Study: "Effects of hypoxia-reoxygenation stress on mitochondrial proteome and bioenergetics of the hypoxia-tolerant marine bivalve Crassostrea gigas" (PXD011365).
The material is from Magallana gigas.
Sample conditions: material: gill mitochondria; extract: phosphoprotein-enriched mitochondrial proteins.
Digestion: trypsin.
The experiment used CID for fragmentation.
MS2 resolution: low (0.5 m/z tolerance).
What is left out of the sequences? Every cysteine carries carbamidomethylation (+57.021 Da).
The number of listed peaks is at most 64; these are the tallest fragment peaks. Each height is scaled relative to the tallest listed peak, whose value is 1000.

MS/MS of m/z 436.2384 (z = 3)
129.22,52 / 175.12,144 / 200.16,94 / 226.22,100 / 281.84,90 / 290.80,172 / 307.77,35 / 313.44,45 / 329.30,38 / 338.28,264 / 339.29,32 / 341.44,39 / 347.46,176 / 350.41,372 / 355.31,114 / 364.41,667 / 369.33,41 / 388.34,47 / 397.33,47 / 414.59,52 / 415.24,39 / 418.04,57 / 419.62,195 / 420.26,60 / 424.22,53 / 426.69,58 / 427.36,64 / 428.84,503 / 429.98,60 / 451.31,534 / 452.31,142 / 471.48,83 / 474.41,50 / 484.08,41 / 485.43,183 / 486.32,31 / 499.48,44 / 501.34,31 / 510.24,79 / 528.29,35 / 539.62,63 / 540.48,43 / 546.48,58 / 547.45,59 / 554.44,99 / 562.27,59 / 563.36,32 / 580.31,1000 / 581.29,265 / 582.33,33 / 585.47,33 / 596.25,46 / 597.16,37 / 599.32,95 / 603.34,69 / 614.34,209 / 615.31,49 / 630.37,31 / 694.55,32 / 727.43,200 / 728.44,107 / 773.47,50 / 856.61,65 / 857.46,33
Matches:
  AKEGDLLEIYR - almost certain, 99%
Modified residues: none
Elemental formula: C58H95N15O19
Calculated monoisotopic mass: 1305.6929 Da
Mass error: +0.4 ppm
Matched intensity: 68%
Precursor neutral mass: 1305.693 Da
What each peak is: y1 175.12 | b2 200.16 | y3++ 226.22 | y4++ 290.80 | b6++ 307.77 | b3 329.30 | y2 338.28 | y5++ 347.46 | b7-H2O++ 355.31 | b7++ 364.41 | b8++ 428.84 | y3 451.31 | y3 iso1 452.31 | b9++ 485.43 | b5 501.34 | y9++ 554.44 | y4 580.31 | y4 iso1 581.29 | b6 614.34 | b6 iso1 615.31 | b7 727.43 | b7 iso1 728.44 | b8 856.61 | b8 iso1 857.46